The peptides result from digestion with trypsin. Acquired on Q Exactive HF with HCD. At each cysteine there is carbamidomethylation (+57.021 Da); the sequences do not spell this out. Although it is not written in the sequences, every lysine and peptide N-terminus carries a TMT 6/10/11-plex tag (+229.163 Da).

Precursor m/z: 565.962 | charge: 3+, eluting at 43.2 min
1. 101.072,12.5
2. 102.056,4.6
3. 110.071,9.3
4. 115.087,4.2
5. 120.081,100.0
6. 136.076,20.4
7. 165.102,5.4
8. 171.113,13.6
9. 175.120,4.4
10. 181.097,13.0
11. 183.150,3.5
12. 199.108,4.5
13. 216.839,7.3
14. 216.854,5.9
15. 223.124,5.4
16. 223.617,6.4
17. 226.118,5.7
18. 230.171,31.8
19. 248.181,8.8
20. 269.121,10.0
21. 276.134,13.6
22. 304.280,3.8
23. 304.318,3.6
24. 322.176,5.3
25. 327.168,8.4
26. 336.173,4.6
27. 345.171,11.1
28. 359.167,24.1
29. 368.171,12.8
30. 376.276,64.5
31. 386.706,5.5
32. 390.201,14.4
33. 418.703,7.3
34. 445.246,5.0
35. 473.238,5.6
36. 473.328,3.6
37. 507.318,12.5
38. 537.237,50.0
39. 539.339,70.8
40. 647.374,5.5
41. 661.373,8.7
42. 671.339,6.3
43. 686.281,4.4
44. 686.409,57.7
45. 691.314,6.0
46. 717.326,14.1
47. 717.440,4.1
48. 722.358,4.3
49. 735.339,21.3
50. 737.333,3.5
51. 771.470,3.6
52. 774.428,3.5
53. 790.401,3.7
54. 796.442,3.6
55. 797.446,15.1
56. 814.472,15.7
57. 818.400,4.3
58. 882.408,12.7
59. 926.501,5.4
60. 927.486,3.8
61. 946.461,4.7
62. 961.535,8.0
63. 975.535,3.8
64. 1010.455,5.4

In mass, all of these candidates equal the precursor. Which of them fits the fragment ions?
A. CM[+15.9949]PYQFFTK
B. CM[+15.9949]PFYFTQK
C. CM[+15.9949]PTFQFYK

CM[+15.9949]PTFQFYK, candidate C. How many b and y ions match? 4 for A, 3 for B and 10 for C.

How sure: very strong, 99%
Interpreted peaks:
m/z 101.07: imm. Q
m/z 120.08: imm. F
m/z 136.08: imm. Y
m/z 171.11: int. PT-CO
m/z 181.10: int. PT-H2O
m/z 199.11: int. PT
m/z 230.17: tag ion
m/z 276.13: int. FQ
m/z 376.28: y1
m/z 390.20: b1
m/z 473.24: b2-CH4SO
m/z 537.24: b2
m/z 539.34: y2
m/z 671.34: b4-CH4SO
m/z 686.41: y3
m/z 717.33: b4-H2O
m/z 735.34: b4
m/z 797.45: y4-NH3
m/z 814.47: y4
m/z 882.41: b5
m/z 946.46: b6-CH4SO
m/z 961.54: y5
m/z 1010.46: b6